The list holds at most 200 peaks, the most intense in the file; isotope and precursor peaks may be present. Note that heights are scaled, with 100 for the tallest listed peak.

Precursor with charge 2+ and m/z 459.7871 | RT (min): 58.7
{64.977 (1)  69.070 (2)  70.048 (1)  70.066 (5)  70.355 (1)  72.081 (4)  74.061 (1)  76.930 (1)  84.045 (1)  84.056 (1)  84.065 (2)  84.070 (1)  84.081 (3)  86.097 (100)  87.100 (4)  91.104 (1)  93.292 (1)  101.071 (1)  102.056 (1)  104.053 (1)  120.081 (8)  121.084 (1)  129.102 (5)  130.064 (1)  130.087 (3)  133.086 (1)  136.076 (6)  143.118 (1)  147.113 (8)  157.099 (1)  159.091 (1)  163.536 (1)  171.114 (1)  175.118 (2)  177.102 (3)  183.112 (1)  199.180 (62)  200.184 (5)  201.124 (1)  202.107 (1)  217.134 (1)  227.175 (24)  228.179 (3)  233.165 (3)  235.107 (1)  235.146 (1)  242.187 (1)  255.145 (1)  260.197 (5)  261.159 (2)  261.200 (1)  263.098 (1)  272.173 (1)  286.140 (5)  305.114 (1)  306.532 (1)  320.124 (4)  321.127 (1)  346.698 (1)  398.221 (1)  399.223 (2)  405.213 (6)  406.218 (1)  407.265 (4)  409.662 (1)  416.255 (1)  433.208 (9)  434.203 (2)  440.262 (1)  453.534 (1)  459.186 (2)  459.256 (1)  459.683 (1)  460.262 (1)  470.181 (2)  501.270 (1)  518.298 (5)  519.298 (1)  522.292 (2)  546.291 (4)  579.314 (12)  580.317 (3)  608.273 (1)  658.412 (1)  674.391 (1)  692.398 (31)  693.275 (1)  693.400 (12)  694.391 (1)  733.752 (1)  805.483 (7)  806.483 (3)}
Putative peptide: ILLGDFIK (almost certain)
Modifications: none | Cleavages seen: 7 of 7 | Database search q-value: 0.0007 | Organism: Psylliodes chrysocephalus | Observed mass: 917.560 Da
Assignments: 86.097 imm(L/I), 199.180 a_2, 692.398 y_6, 227.175 b_2, 693.400 y_6 iso1, 579.314 y_5, 433.208 int. LGDF, 120.081 imm(F), 147.113 y_1, 805.483 y_7, 200.184 a_2 iso1, 260.197 y_2, 129.102 y_1-H2O, 286.140 int. LGD, 407.265 y_3, 320.124 int. GDF, 87.100 imm(L/I) iso1, 84.081 imm(K-NH3), 233.165 int. FI-CO, 130.087 y_1-NH3, 806.483 y_7 iso1, 228.179 b_2 iso1, 580.317 y_5 iso1, 399.223 int. LLGD, 261.159 int. FI, 522.292 y_4, 674.391 y_6-H2O, 321.127 int. GDF iso1, 143.118 int. LG-CO, 261.200 y_2 iso1, 121.084 imm(F) iso1, 171.114 int. LG, 242.187 y_2-H2O

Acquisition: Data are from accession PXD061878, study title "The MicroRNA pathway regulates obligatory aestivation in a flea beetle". Sample: Psylliodes chrysocephalus. Sample conditions: material: whole body, adult females (pool of 4). Enzyme: trypsin. Instrument: Q Exactive; fragmentation: HCD.